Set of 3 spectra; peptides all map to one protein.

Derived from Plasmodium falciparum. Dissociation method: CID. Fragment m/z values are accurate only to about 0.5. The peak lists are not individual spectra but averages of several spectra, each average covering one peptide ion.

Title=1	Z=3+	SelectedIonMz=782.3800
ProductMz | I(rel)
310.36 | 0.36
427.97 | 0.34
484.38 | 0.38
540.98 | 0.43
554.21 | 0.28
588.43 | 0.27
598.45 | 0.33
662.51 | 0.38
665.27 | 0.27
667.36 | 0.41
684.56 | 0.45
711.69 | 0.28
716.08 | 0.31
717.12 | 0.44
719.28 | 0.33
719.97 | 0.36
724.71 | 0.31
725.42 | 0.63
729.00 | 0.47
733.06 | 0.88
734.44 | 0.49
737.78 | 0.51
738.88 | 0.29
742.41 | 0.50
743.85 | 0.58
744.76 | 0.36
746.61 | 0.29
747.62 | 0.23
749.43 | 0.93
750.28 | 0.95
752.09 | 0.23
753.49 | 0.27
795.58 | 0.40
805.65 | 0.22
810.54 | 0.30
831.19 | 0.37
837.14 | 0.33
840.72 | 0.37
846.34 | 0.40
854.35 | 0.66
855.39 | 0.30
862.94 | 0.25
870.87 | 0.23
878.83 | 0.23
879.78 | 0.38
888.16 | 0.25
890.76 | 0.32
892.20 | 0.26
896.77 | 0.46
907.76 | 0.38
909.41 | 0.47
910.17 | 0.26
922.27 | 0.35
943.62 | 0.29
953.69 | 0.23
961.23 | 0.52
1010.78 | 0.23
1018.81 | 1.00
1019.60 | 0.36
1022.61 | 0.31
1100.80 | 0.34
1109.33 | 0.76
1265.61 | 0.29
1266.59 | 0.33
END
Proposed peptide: KTNEDEHLLNENIQIEDYK (99%)
Interpreted peaks: y2 at 310.36; b7++ at 427.97; b8++ at 484.38; b9++ at 540.98; y4 at 554.21; b5 at 588.43; b11++ at 662.51; y5 at 667.36; b6 at 717.12; b12++ at 719.28; y12++ at 746.61; y6 at 795.58; b7 at 854.35; b7 iso1 at 855.39; y14++ at 879.78; b15++ at 896.77; b16++ at 961.23; b17++ at 1018.81; y8 at 1022.61; y18++ at 1109.33; y10 at 1265.61

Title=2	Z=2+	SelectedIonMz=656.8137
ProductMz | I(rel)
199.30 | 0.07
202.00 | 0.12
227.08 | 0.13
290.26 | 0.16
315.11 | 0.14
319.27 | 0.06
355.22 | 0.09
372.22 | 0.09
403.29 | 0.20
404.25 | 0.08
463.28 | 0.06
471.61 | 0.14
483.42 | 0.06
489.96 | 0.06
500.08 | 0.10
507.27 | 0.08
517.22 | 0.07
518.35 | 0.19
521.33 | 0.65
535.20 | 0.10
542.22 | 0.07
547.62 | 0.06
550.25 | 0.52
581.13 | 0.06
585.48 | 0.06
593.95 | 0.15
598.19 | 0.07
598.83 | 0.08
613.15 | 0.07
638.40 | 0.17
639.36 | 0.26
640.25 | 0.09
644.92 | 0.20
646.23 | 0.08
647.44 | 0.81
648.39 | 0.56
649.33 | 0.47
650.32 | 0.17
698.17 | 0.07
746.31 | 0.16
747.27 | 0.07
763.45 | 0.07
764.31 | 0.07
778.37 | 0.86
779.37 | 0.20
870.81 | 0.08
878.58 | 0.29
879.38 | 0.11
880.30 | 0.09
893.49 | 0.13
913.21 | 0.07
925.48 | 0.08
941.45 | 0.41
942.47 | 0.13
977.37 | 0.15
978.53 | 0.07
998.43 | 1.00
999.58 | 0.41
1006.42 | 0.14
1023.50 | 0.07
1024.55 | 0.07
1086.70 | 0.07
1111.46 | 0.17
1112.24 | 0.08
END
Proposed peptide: SNLGYEVM[Oxidation]LDR (99%)
Interpreted peaks: b2 at 202.00; y2 at 290.26; b3 at 315.11; b4-NH3 at 355.22; b4 at 372.22; y3 at 403.29; a5 at 507.27; b5-H2O at 517.22; b5 at 535.20; y4 at 550.25; b6-H2O at 646.23; prec-H2O++ at 647.44; y5 at 649.33; y5 iso1 at 650.32; b7-NH3 at 746.31; b7-NH3 iso1 at 747.27; b7 at 763.45; y6 at 778.37; y6 iso1 at 779.37; y7 at 941.45; y7 iso1 at 942.47; y8 at 998.43; y8 iso1 at 999.58; b9-NH3 at 1006.42; b9 at 1023.50; y9 at 1111.46

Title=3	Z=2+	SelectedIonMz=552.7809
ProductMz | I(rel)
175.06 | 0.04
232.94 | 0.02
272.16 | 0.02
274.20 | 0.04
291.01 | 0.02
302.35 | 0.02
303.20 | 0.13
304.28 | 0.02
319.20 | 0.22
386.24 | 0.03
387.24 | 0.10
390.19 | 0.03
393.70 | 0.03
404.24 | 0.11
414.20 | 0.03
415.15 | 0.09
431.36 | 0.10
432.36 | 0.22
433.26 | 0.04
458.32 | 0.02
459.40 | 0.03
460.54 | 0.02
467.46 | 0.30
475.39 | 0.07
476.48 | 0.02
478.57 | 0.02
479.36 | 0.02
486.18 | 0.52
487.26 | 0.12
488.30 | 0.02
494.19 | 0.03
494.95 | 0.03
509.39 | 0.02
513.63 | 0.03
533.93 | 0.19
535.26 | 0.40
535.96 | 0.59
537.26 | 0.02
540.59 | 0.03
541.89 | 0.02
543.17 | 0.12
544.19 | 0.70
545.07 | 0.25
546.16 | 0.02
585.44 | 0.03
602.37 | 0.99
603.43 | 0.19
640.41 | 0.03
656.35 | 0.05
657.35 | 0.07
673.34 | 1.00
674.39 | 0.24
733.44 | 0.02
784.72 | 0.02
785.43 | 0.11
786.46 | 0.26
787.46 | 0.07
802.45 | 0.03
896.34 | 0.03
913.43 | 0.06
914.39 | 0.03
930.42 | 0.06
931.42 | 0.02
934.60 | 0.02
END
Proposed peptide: GNFIAGNQQR (99%)
Interpreted peaks: y1 at 175.06; y2 at 303.20; b3 at 319.20; a4 at 404.24; b4-NH3 at 415.15; y3 at 431.36; b4 at 432.36; b4 iso1 at 433.26; y8++ at 467.46; a5 at 475.39; prec-H2O++ at 544.19; y5 at 602.37; y5 iso1 at 603.43; b7-NH3 at 657.35; y6 at 673.34; b7 at 674.39; b8-NH3 at 785.43; y7 at 786.46; y7 iso1 at 787.46; b8 at 802.45; b9-NH3 at 913.43; b9-NH3 iso1 at 914.39; b9 at 930.42; b9 iso1 at 931.42

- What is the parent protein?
  Inositol-3-phosphate synthase 1 (INO1, Q8I3Y8).

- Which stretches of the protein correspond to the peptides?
  SNLGYEVMLDR (23-33), GNFIAGNQQR (203-212), KTNEDEHLLNENIQIEDYK (515-533).

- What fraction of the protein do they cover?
  Out of 604 residues, 40; that is 7%.